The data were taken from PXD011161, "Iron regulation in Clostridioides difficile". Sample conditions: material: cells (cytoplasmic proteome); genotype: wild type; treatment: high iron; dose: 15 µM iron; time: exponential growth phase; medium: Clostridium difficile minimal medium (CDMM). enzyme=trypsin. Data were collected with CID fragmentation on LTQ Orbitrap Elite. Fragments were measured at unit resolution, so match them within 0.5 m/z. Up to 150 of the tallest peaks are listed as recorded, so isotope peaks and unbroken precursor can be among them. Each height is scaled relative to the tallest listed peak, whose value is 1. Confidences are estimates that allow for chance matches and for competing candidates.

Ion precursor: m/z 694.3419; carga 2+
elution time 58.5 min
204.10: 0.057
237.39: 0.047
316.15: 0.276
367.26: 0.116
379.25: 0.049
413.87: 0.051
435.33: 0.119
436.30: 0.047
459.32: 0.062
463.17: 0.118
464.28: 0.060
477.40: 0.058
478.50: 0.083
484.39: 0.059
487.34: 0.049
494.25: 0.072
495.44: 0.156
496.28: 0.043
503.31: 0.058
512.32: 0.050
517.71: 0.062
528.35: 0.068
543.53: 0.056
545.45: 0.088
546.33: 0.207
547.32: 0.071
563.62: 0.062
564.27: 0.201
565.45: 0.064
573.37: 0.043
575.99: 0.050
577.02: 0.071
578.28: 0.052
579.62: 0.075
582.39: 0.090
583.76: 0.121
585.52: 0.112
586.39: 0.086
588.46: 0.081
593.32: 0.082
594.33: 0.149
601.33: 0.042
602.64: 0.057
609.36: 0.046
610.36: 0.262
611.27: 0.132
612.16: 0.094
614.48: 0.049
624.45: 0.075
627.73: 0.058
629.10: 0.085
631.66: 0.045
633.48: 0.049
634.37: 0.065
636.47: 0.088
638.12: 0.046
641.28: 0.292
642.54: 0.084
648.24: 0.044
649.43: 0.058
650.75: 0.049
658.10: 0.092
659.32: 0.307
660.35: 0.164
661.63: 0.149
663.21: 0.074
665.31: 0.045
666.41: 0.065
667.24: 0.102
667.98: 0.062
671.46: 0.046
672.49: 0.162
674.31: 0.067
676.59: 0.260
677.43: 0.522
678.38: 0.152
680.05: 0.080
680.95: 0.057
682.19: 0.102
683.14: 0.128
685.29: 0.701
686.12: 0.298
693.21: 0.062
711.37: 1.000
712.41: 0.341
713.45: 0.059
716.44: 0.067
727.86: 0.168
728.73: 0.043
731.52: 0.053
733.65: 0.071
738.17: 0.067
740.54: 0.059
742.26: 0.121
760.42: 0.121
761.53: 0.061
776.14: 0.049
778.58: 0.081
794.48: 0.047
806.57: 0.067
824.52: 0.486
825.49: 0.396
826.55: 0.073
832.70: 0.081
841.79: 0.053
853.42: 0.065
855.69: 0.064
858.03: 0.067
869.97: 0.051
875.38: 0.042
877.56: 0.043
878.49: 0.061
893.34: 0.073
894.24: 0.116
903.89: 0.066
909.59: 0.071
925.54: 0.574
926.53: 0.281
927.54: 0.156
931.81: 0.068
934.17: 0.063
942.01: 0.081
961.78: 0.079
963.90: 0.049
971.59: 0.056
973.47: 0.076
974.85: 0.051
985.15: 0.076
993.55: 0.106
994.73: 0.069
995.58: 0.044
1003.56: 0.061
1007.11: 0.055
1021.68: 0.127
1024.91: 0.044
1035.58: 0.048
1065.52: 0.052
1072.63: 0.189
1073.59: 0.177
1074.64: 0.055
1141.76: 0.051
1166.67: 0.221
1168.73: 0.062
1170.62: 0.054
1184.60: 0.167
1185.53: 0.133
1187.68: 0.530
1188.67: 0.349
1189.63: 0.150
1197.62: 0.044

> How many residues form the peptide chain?
12 residues in total.

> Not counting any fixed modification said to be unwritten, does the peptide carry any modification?
No, nothing to report.

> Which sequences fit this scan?
SIDFTLTDQYGK
Chance of being right: 0.99

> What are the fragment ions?
367.26 -> y3; 495.44 -> y4; 610.36 -> y5; 711.37 -> y6; 824.52 -> y7; 925.54 -> y8; 1072.63 -> y9; 1187.68 -> y10; 594.33 -> y10^2+; 316.15 -> b3; 564.27 -> b5; 677.43 -> b6; 778.58 -> b7; 1021.68 -> b9; 1184.60 -> b10; 593.32 -> y5-17; 806.57 -> y7-18; 1170.62 -> y10-17; 546.33 -> b5-18; 659.32 -> b6-18; 760.42 -> b7-18; 1003.56 -> b9-18; 1166.67 -> b10-18; 435.33 -> a4; 993.55 -> a9; 463.17 -> b4 or y8^2+; 685.29 -> p-18^2+; 496.28 -> y4 isotope; 547.32 -> b5-18 isotope; 565.45 -> b5 isotope; 611.27 -> y5 isotope; 660.35 -> b6-18 isotope; 678.38 -> b6 isotope; 712.41 -> y6 isotope; 761.53 -> b7-18 isotope; 926.53 -> y8 isotope; 1185.53 -> b10 isotope; 1188.67 -> y10 isotope

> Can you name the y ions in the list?
y3, y4, y5, y6, y7, y8, y9 and y10.

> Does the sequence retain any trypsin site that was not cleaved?
No.

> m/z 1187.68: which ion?
m/z 1187.68 = y10; the last 10 residues (DFTLTDQYGK), charge 1+.

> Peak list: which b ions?
b3, b5, b6, b7, b9 and b10.